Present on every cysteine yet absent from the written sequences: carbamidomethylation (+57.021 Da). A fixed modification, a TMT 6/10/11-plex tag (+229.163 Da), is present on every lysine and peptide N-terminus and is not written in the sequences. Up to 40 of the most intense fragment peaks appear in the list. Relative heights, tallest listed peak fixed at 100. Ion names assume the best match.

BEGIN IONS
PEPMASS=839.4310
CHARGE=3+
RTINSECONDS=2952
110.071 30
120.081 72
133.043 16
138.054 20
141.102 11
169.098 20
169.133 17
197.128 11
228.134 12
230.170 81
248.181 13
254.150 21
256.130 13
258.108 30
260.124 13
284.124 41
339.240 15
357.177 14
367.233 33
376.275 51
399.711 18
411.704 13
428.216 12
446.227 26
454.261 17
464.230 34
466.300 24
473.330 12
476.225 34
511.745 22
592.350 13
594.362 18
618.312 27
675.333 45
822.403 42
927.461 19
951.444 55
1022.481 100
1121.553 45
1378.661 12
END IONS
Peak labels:
446.227	y5
618.312	b3 +ECV
675.333	b4 +G
822.403	b5 +F
951.444	b6 +E
1022.481	b7 +A
1121.553	b8 +V
1378.661	b10 +QE
260.124	y3-H2O
428.216	y5-H2O
141.102	int(PA-CO)
169.098	int(PA)
169.133	int(VP-CO)
197.128	int(VP)
228.134	int(VQ)
254.150	int(PVG)
256.130	int(PAS)
258.108	int(QE)
357.177	int(VQE)
367.233	int(PVGL)
466.300	int(PVGLV)
594.362	int(PVGLVQ)
120.081	immonium F
133.043	immonium C(cam)
230.170	tag ion
Putative peptide: ECVGFEAVQEVPVGLVQPASAT
Confidence: fairly high
Calculated mass: 2515.2831 Da
Explained intensity: 69%
Backbone bonds with an ion: 8 of 21
Residues whose order the peaks leave open: E1-V3, Q9-E10, V11-Q17, P18-T22

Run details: This one is from Homo sapiens. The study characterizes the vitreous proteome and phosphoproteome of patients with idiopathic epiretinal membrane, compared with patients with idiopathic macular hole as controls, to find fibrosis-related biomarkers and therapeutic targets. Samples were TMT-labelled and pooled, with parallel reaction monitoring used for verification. Experimental condition: material: vitreous humor. Digestion of the proteins employed trypsin. The instrument in this experiment was Orbitrap Exploris 480; ions were fragmented by HCD.